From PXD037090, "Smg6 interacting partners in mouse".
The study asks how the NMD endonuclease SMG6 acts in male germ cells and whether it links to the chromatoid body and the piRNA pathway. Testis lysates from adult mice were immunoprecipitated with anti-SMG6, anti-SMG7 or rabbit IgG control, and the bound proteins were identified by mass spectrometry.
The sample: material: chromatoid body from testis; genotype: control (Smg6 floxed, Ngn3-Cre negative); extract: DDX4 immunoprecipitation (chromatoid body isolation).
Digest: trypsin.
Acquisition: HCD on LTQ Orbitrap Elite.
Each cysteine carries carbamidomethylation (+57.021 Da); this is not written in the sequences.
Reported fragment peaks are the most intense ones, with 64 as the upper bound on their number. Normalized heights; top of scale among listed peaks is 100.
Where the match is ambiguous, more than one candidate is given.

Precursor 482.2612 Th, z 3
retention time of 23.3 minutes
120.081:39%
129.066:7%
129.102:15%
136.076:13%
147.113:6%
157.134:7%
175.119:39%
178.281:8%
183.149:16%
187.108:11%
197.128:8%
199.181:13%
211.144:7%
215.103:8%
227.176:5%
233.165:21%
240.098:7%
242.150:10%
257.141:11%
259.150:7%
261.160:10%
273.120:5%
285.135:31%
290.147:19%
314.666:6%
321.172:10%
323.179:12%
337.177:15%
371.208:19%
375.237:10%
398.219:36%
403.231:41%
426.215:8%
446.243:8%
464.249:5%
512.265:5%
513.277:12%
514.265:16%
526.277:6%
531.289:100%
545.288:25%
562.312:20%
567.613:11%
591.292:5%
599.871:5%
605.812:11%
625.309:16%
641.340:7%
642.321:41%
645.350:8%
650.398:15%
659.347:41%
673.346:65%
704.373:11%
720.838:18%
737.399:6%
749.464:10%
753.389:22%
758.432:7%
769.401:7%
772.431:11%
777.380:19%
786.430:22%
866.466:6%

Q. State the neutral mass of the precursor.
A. From (m/z − 1.00728) × 3 we get 1443.762 Da.

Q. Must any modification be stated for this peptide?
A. No, none.

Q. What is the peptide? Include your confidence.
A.
1. FHLFQLQQLDR 99%

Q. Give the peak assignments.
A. y4 = 531.289; b5 = 673.346; y3 = 403.231; y5-NH3 = 642.321; y5 = 659.347; imm(F) = 120.081; y1 = 175.119; b3 = 398.219; b2 = 285.135; b4 = 545.288; b6 = 786.430; int. LF-CO = 233.165; y2 = 290.147; y4-NH3 = 514.265; b5++ = 337.177; y4-H2O = 513.277; a2 = 257.141; y6 = 772.431; y5-H2O++ = 321.172; int. QL = 242.150; int. LF = 261.160; a5 = 645.350; b6-NH3 = 769.401; a6 = 758.432; y5-H2O = 641.340; int. HLFQ = 526.277; y2-NH3 = 273.120